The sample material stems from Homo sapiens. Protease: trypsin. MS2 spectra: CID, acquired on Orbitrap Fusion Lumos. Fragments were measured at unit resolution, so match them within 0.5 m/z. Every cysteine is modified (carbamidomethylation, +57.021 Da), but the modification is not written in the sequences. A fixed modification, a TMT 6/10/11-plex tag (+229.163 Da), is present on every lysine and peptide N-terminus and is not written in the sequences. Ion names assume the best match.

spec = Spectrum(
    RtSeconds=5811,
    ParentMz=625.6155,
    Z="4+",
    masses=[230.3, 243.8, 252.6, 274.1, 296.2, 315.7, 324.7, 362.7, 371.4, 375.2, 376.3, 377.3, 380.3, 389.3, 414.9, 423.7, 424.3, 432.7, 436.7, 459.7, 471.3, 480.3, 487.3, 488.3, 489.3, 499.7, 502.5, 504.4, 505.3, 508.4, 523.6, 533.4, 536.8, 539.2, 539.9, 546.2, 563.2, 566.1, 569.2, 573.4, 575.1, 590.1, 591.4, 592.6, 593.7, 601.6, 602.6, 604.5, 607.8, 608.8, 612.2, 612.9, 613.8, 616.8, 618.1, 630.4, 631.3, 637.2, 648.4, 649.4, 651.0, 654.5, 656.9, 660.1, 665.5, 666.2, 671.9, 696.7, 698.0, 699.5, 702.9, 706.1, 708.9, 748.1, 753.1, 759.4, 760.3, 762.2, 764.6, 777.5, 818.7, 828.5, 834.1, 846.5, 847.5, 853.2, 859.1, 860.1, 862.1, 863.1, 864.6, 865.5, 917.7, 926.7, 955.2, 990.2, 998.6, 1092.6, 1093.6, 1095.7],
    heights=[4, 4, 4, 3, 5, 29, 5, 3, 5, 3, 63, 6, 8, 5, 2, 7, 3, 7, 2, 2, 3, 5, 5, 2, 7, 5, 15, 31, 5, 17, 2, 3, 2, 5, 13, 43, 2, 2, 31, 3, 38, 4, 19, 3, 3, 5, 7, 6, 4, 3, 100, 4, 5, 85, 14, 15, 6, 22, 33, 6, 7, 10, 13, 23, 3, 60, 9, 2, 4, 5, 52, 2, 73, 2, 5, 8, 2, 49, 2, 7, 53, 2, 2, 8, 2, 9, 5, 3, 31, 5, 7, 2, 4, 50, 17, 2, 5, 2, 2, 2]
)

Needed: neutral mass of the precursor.
By the relation M = (m/z − 1.00728) × 4, M is 2498.433 Da.

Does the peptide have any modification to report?
No, there is none to report.

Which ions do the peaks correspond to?
376.3 y1 +K, 504.4 y2 +Q, 591.4 y3 +S, 648.4 y4 +G, 777.5 y5 +E, 864.6 y6 +S, 654.5 b7(2+), 762.2 b9(2+) +SQ, 508.4 b9(3+), 818.7 b10(2+) +L, 546.2 b10(3+), 862.1 b11(2+) +S, 575.1 b11(3+), 926.7 b12(2+) +E, 955.2 b13(2+) +G, 637.2 b13(3+), 666.2 b14(3+) +S, 630.4 y4-18, 759.4 y5-18, 846.5 y6-18, 853.2 b11-18(2+), 708.9 b15(3+) or y11-18(2+), 377.3 y1+i, 505.3 y2+i, 592.6 y3+i, 631.3 y4-18+i, 649.4 y4+i, 760.3 y5-18+i, 865.5 y6+i

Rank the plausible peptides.
HKLEVLESQLSEGSQK 99%

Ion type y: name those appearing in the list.
y1, y2, y3, y4, y5 and y6.

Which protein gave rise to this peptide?
Meiotic nuclear division protein 1 homolog (MND1, Q9BWT6), residues 84 to 99.

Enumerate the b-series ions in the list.
b7, b9, b10, b11, b12, b13 and b14.